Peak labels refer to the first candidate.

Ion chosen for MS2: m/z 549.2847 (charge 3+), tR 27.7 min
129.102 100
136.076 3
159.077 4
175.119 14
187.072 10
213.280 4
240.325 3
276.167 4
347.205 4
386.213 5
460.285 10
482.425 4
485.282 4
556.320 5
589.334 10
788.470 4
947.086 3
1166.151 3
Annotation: y1 (175.12), y2 (276.17), y3 (347.21), y4 (460.29), y5 (589.33), y7 (788.47)
Top hit: LKDADEDAAKEIATR
How sure: 0.90
Alternatives: n/a
PTMs: none
Molecular formula: C68H116N20O27
Matched intensity: 24%
Bonds covered: 6 of 14
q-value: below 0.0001
Observed mass: 1644.832 Da
Order taken from the database: L1-A8, A9-K10

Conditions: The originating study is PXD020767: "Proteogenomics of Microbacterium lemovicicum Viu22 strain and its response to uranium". The sample is from Microbacterium sp. LEw-1055. Experimental condition: strain: Viu22. The digesting enzyme was trypsin. Source instrument: Q Exactive HF.